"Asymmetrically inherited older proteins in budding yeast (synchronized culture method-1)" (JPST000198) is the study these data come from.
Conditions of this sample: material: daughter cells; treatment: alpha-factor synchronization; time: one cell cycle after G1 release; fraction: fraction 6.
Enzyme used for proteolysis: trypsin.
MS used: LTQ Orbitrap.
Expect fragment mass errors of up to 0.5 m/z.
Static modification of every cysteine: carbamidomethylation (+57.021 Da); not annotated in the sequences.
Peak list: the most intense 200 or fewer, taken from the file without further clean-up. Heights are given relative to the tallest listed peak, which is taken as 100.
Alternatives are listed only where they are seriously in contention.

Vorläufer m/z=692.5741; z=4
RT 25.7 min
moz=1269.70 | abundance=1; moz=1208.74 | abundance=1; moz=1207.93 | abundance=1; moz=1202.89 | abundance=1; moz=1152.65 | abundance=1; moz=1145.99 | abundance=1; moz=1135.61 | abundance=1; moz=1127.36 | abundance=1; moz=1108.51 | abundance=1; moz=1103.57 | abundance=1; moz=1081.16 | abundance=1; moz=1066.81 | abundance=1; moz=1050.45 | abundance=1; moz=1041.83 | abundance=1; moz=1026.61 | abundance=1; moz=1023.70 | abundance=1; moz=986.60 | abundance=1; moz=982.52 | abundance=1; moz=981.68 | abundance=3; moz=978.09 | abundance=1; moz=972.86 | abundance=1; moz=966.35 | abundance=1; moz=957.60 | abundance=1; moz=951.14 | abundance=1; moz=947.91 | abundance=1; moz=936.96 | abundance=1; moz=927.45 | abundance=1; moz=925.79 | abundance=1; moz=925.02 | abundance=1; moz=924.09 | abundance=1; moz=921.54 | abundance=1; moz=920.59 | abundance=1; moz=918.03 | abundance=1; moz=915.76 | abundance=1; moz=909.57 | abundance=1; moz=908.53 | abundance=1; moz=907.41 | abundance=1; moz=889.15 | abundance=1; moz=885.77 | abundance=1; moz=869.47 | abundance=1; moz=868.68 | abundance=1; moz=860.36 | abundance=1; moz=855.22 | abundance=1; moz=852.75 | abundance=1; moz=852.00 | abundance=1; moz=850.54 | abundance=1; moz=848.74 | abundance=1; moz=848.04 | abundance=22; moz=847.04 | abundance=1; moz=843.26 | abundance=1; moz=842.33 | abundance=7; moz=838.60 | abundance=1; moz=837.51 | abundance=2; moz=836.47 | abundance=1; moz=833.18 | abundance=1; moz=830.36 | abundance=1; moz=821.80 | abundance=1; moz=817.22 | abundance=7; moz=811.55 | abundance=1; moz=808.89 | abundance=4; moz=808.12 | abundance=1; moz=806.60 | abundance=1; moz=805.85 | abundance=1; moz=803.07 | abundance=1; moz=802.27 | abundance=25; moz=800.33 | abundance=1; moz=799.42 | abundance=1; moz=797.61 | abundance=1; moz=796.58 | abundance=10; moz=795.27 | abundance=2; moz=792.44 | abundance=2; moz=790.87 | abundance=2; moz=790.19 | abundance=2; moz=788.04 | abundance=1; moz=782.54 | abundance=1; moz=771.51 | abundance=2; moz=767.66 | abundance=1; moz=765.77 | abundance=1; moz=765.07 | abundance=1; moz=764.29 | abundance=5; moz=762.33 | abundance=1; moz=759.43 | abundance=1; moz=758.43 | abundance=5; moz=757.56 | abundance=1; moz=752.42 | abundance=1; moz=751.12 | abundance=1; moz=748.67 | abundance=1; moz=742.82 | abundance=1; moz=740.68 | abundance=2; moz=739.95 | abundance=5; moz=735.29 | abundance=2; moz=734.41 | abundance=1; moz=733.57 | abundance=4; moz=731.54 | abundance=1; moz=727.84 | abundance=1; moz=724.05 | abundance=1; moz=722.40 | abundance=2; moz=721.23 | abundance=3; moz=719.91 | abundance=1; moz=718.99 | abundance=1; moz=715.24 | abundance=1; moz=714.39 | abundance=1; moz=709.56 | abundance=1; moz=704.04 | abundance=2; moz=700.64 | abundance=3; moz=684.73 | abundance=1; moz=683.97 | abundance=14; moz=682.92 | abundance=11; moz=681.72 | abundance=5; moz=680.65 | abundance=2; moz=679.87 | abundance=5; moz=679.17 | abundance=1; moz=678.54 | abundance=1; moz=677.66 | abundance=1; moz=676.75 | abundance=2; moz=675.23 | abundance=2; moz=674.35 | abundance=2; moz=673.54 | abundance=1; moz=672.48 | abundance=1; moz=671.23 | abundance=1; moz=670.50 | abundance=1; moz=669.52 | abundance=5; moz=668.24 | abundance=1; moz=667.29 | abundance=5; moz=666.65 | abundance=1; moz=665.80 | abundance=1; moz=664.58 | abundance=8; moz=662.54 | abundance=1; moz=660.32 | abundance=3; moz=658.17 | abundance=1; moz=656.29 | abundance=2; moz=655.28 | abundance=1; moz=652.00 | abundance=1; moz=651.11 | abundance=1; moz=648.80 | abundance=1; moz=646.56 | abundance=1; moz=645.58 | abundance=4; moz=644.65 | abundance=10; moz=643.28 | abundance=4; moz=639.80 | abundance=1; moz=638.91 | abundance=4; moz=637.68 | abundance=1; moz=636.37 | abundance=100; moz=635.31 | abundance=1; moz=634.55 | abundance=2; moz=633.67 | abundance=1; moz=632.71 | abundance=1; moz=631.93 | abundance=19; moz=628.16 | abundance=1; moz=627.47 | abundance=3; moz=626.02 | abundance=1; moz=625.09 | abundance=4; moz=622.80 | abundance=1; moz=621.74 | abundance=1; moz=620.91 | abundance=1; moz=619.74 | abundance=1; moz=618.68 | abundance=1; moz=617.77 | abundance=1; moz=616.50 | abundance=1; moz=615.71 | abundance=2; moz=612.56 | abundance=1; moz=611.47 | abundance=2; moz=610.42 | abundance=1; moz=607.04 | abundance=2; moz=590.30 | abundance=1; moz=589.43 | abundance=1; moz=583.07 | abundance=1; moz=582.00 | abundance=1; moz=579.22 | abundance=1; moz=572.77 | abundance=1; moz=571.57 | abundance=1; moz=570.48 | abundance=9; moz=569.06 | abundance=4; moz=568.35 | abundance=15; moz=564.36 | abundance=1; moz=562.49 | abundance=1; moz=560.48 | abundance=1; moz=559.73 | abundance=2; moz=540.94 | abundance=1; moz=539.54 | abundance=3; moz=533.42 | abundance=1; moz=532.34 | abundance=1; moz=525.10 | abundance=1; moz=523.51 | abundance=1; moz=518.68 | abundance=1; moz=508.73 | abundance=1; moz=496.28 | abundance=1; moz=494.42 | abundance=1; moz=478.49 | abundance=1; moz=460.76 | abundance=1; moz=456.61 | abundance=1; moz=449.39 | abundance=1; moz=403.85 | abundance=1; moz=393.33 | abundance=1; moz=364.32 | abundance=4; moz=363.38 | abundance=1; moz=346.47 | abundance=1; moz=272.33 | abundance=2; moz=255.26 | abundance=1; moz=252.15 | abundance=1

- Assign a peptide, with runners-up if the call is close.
  IIHNEDDNNSHVEDSQNHVNAIPR [0.99]

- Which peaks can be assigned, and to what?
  [(570.48, "y5+"), (669.52, "y6+"), (739.95, "y13++"), (644.65, "y17+++"), (682.92, "y18+++"), (802.27, "y21+++"), (848.04, "y22+++"), (364.32, "b3+"), (837.51, "b7+"), (981.68, "b17++"), (636.37, "b11-H2O++"), (571.57, "y5+ isotope"), (670.50, "y6+ isotope"), (838.60, "b7+ isotope")]